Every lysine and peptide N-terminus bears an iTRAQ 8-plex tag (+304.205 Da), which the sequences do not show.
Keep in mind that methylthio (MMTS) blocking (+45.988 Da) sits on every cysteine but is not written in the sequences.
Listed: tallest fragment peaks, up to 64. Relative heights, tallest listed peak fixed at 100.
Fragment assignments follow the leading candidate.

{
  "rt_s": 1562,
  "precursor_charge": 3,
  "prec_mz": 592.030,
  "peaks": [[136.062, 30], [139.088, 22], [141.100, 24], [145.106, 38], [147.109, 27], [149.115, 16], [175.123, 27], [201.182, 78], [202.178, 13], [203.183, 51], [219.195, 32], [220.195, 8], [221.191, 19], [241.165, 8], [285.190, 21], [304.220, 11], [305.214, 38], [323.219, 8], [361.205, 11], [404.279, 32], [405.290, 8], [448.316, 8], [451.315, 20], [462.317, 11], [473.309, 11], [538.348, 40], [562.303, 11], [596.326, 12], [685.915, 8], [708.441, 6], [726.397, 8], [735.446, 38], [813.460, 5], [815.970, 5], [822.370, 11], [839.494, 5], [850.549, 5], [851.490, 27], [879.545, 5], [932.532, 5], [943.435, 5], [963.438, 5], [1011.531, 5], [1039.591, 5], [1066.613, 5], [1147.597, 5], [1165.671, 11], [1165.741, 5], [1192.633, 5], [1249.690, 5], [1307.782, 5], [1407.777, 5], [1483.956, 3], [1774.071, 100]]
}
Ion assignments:
| m/z | ion |
|---|---|
| 305.214 | tag ion |
| 404.279 | b1 |
| 451.315 | y1 |
| 462.317 | b3++ |
| 473.309 | b2-H2O |
| 538.348 | y2 |
| 685.915 | y7++ |
| 851.490 | y5 |
Peptide candidates:
- VSKPTDSK (confidence 90%)
Modifications: only the fixed ones
Matched intensity: 20%
Cleavages seen: 4 of 7
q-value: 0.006
Species: Homo sapiens
Order not fixed by the main ion series: S2-K3, P4-D6

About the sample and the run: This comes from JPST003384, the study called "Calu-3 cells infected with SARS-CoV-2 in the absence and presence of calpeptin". The sample derives from Homo sapiens. Experimental condition: strain: Calu-3; material: cells. Protein cleavage by trypsin. Data acquired on TripleTOF 5600.